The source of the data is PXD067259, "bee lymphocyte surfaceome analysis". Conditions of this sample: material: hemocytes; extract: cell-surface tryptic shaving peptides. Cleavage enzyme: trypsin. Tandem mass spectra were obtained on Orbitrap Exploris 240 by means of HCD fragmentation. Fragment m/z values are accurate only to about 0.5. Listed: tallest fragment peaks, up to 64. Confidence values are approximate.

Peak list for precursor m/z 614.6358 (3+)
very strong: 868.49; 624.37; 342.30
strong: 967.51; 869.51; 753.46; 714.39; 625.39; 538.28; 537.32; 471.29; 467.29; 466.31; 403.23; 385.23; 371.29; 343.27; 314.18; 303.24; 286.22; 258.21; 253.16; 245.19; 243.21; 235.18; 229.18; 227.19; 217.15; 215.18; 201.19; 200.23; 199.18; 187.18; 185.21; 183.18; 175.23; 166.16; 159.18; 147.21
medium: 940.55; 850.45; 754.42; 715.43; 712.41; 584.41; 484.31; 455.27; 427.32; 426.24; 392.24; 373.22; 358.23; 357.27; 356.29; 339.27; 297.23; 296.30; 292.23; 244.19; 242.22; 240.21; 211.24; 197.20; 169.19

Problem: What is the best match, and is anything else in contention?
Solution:
1. LDLLEQYVDESAYQR, probability 99%

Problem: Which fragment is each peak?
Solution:
m/z 175.23: y_1
m/z 201.19: a_2
m/z 229.18: b_2
m/z 286.22: y_2-NH3
m/z 303.24: y_2
m/z 314.18: a_3
m/z 342.30: b_3
m/z 427.32: a_4
m/z 455.27: b_4
m/z 466.31: y_3
m/z 467.29: y_3 13C
m/z 484.31: y_8^2
m/z 537.32: y_4
m/z 538.28: y_4 13C
m/z 584.41: b_5
m/z 624.37: y_5
m/z 625.39: y_5 13C
m/z 712.41: b_6
m/z 753.46: y_6
m/z 754.42: y_6 13C
m/z 868.49: y_7
m/z 869.51: y_7 13C
m/z 967.51: y_8

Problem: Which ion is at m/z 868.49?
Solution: The peak at m/z 868.49 is y_7: the last 7 residues (DESAYQR), charge 1+.

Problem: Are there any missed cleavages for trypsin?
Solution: No.

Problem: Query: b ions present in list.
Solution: b2, b3, b4, b5 and b6.

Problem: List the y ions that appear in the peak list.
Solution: y1, y2, y3, y4, y5, y6, y7 and y8.